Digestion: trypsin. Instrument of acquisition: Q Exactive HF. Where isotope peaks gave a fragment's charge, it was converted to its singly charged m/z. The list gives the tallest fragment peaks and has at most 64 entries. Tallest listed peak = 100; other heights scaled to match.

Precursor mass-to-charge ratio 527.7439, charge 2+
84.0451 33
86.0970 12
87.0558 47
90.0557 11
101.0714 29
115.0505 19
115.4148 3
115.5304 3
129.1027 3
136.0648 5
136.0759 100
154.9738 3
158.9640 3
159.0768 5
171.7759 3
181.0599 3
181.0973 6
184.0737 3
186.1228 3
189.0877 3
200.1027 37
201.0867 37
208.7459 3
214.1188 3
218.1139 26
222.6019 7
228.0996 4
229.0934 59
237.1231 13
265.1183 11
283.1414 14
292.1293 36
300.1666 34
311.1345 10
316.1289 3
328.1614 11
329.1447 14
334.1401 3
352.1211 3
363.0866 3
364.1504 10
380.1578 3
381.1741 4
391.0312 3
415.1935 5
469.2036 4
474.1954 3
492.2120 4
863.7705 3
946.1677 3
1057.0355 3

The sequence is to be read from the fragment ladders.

The precursor at m/z 527.7439 with charge 2+ has a neutral mass of 1053.473 Da.

y ions in order from the C-terminus, measured from water plus a proton (19.018):
y1 90.0557: +71.0379 = A
y2 218.1139: +128.0582 = Q
y3 381.1741: +163.0602 = Y
From the last y ion to the whole peptide (MH+): 673.31 = an unresolved gap

Stepping through the b ions from the N-terminus, beginning from a proton (1.007):
b 115.0505: +114.0432 = a gap consistent with N, or G + G
b 229.0934: +114.0429 = N
b 328.1614: +99.0680 = V
b 415.1935: +87.0321 = S

From b 415.1935, y 381.1741 and the neutral mass: 259.12 = a gap, perhaps K + M

So far the sequence reads (114.0432 Da)NVS(259.12 Da)YQA, with masses in place of the unread parts.

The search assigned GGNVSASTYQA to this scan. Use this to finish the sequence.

114.0432: GG, 114.043 by calculation
259.12: AST, 259.117 by calculation
The peptide's calculated mass is 1053.473 Da.

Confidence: firm
Ion assignments:
90.0557 → y1
218.1139 → y2
381.1741 → y3
115.0505 → b2
229.0934 → b3
328.1614 → b4
415.1935 → b5
200.1027 → y2-H2O
201.0867 → y2-NH3
364.1504 → y3-NH3
311.1345 → b4-NH3
469.2036 → b6-NH3
87.0558 → a2
300.1666 → a4
159.0768 → SA internal
186.1228 → NV-CO internal
189.0877 → ST internal
214.1188 → NV internal
237.1231 → TY-CO internal
265.1183 → TY internal
292.1293 → YQ internal
84.0451 → immonium Q-NH3
101.0714 → immonium Q
136.0759 → immonium Y